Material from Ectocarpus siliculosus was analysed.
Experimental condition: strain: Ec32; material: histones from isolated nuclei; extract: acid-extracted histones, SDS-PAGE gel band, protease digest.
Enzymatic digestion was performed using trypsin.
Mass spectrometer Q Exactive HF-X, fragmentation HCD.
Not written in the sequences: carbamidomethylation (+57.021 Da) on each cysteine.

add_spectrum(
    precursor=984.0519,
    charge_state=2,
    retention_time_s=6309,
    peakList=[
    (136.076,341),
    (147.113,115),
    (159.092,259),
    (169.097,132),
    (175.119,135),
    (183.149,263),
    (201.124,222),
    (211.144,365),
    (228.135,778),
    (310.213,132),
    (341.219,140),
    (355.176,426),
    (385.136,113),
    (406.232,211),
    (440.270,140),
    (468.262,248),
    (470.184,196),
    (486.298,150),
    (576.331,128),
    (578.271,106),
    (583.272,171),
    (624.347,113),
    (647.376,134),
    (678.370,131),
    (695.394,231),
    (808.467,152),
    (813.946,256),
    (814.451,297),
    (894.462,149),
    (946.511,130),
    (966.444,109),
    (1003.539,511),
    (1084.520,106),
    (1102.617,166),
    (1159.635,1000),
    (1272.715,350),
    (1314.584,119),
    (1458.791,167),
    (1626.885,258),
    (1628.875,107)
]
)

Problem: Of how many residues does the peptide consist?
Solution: Residues: 20.

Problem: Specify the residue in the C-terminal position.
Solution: That is lysine (K).

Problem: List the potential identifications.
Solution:
1. LNLPAWLGVGDALAAVASTK (confidence 99%)

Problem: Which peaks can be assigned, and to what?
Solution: 147.113 [y1], 406.232 [y4], 576.331 [y6], 647.376 [y7], 946.511 [y10], 1003.539 [y11], 1102.617 [y12], 1159.635 [y13], 1272.715 [y14], 1458.791 [y15], 1626.885 [y17], 813.946 [y17(2+)], 228.135 [b2], 341.219 [b3], 695.394 [b6], 808.467 [b7], 814.451 [y9-17], 678.370 [b6-17], 169.097 [internal PA], 183.149 [internal LP-28], 211.144 [internal LP], 355.176 [internal PAW], 468.262 [internal LPAW], 624.347 [internal PAWLGV], 159.092 [imm(W)]

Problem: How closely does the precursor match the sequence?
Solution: The m/z should be 984.0517 in theory, so the error is +0.2 ppm.